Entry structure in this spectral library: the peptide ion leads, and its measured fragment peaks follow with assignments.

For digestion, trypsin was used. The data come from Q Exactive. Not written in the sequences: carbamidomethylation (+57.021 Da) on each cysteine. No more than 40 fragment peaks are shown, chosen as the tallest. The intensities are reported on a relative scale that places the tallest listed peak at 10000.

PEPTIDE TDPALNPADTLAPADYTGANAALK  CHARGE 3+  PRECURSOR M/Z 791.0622
m/z = 284.12 | int = 10000 | assignment = int(DPA)
m/z = 1191.59 | int = 8613 | assignment = y12
m/z = 169.10 | int = 5537 | assignment = int(PA)
m/z = 644.37 | int = 5171 | assignment = y7
m/z = 745.42 | int = 4656 | assignment = y8
m/z = 1023.50 | int = 4551 | assignment = y10
m/z = 498.25 | int = 4067 | assignment = b5
m/z = 612.29 | int = 3999 | assignment = b6
m/z = 1138.57 | int = 3862
m/z = 1000.48 | int = 3384
m/z = 396.22 | int = 3372 | assignment = int(PALN)
m/z = 671.33 | int = 3293
m/z = 385.17 | int = 3237 | assignment = b4
m/z = 217.08 | int = 2935 | assignment = b2
m/z = 1113.55 | int = 2822
m/z = 1094.54 | int = 2646 | assignment = y11
m/z = 908.48 | int = 2556 | assignment = y9
m/z = 229.10 | int = 2502
m/z = 596.30 | int = 2321 | assignment = y12^2+
m/z = 780.38 | int = 2167 | assignment = b8
m/z = 762.37 | int = 2039 | assignment = b8-H2O
m/z = 314.15 | int = 2020
m/z = 367.16 | int = 1849 | assignment = b4-H2O
m/z = 201.10 | int = 1785
m/z = 215.14 | int = 1769 | assignment = int(TL)
m/z = 569.29 | int = 1765 | assignment = int(PADTLA)
m/z = 1341.66 | int = 1641
m/z = 679.34 | int = 1547
m/z = 1263.63 | int = 1532 | assignment = y13 iso1
m/z = 419.19 | int = 1505
m/z = 1262.63 | int = 1464 | assignment = y13
m/z = 886.44 | int = 1451
m/z = 243.13 | int = 1438
m/z = 189.09 | int = 1370 | assignment = a2
m/z = 398.16 | int = 1366 | assignment = int(NPAD)
m/z = 282.18 | int = 1365 | assignment = int(PAL)
m/z = 260.19 | int = 1351 | assignment = y2
m/z = 996.45 | int = 1329 | assignment = b10
m/z = 331.23 | int = 1318 | assignment = y3
m/z = 516.31 | int = 1300 | assignment = y5
Probability correct: 99%

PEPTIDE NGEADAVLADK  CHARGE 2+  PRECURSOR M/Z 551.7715
m/z = 802.43 | int = 10000 | assignment = y8
m/z = 446.26 | int = 7549 | assignment = y4
m/z = 172.07 | int = 6709 | assignment = b2
m/z = 732.39 | int = 6685
m/z = 633.32 | int = 6646
m/z = 333.17 | int = 6460 | assignment = y3
m/z = 301.11 | int = 5566 | assignment = b3
m/z = 731.39 | int = 5342 | assignment = y7
m/z = 258.14 | int = 5225
m/z = 989.51 | int = 4907
m/z = 262.14 | int = 4822 | assignment = y2
m/z = 187.07 | int = 4526 | assignment = int(GE)
m/z = 284.09 | int = 4443 | assignment = b3-NH3
m/z = 616.37 | int = 3914 | assignment = y6
m/z = 240.13 | int = 3794
m/z = 173.13 | int = 3679
m/z = 902.49 | int = 3577
m/z = 187.14 | int = 3560
m/z = 201.12 | int = 3408
m/z = 545.33 | int = 2944 | assignment = y5
m/z = 675.34 | int = 2913
m/z = 998.48 | int = 2517
m/z = 562.28 | int = 2368
m/z = 242.08 | int = 2274
m/z = 258.11 | int = 2213 | assignment = int(GEA)
m/z = 175.12 | int = 2212
m/z = 159.08 | int = 2208 | assignment = int(GE-CO)
m/z = 155.04 | int = 2006 | assignment = b2-NH3
m/z = 286.14 | int = 1981 | assignment = int(DAV)
m/z = 267.06 | int = 1949
m/z = 988.48 | int = 1702 | assignment = y10
m/z = 215.14 | int = 1641
m/z = 788.42 | int = 1637
m/z = 931.47 | int = 1637 | assignment = y9
m/z = 343.23 | int = 1617
m/z = 761.41 | int = 1587
m/z = 300.15 | int = 1554 | assignment = int(LAD)
m/z = 862.35 | int = 1511
m/z = 329.18 | int = 1459
m/z = 316.11 | int = 1420 | assignment = int(EAD)
Probability correct: 99%